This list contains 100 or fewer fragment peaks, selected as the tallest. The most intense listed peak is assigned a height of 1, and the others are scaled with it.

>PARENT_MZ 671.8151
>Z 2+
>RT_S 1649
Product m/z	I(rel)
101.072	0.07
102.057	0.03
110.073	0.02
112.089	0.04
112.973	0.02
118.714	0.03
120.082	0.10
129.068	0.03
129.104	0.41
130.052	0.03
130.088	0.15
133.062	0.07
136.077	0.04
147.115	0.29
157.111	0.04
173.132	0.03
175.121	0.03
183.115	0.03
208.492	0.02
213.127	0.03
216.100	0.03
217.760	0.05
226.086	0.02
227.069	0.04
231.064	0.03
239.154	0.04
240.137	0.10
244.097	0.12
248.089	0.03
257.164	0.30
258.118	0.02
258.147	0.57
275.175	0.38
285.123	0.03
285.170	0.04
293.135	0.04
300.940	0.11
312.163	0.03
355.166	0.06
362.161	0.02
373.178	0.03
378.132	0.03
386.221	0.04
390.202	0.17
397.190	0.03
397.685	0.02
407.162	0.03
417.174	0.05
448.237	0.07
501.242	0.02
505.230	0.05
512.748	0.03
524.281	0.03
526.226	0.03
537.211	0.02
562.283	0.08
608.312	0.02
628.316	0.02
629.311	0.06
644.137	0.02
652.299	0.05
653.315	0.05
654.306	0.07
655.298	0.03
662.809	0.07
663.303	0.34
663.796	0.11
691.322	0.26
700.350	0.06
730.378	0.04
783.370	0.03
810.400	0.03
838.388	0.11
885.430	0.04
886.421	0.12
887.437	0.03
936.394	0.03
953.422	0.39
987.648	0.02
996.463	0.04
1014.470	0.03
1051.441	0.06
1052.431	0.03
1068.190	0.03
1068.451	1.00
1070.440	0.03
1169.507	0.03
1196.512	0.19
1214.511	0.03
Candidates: {"RQYNEFDDQK": "99%"}
Modified residues: none
Intensity explained: 72%
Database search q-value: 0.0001
Measured neutral mass: 1341.616 Da
Annotated peaks:
1068.45: b8
258.15: y2-NH3
129.10: y1-H2O
953.42: b7
275.18: y2
663.30: precursor-NH3^2
257.16: y2-H2O
147.12: y1
691.32: b5
1196.51: b9
390.20: y3
130.09: y1-NH3
244.10: int NE
838.39: b6
120.08: imm(F)
562.28: b4
101.07: imm(Q)
662.81: precursor-H2O^2
448.24: b3
652.30: y5
505.23: y4
136.08: imm(Y)
285.17: b2
112.09: imm(R-NH3)
102.06: imm(E)
231.06: int DD
810.40: a6
216.10: int NE-CO
373.18: y3-NH3
407.16: int YNE
936.39: b7-NH3
378.13: int FDD
226.09: int NE-H2O

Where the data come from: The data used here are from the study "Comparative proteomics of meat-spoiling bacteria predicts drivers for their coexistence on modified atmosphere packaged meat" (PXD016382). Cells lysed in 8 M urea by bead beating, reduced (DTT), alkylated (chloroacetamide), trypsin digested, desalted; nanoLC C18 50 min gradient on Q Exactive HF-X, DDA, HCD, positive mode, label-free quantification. Conditions of this sample: material: bacterial cells; medium: meat simulation medium; time: exponential growth phase. Peptides were produced with trypsin as the protease. Acquired on Q Exactive HF-X with HCD.